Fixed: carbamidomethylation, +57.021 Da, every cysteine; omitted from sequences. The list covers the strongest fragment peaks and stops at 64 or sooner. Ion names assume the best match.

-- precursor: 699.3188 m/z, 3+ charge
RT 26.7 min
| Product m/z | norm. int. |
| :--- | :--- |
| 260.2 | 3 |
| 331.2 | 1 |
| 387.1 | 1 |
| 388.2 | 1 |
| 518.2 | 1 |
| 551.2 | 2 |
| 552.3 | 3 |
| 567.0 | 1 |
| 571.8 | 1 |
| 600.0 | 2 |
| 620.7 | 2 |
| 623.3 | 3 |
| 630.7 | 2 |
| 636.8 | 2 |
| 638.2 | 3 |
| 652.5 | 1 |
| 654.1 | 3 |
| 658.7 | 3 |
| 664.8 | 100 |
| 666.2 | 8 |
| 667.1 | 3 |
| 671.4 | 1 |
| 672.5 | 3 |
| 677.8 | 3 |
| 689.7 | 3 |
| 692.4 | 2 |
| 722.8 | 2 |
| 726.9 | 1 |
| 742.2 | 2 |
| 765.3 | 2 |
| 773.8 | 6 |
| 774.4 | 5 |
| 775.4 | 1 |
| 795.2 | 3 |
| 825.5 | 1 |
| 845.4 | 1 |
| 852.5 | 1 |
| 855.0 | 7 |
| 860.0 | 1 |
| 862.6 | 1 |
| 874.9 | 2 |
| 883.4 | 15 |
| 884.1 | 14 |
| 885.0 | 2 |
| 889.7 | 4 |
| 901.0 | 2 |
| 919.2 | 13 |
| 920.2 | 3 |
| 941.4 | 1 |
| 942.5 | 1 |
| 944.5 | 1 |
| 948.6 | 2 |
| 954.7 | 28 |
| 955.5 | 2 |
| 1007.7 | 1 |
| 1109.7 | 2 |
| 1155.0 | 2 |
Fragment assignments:
- y12++, 666.2
- y15++, 855.0
- y16++, 883.4
- y17++, 919.2
- y18++, 954.7
- y18+++, 636.8
- b3, 260.2
Top hit: GMAAGYTISLPSDDSQHMSK
Confidence: 0.99
Alternative assignments: nothing close
Calculated mass: 2094.9350 Da | Precursor mass error: -0.2 ppm | Backbone bonds with an ion: 5 of 19 | Measured neutral mass: 2094.935 Da

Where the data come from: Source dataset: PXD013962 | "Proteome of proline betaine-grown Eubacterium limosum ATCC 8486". Taxonomy: Eubacterium limosum. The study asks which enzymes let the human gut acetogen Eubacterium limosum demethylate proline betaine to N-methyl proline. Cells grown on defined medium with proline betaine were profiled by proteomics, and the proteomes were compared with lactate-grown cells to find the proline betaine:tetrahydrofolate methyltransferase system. The proteins had been digested by trypsin. Mass spectrometer: Orbitrap Fusion. Fragment m/z values are accurate only to about 0.5.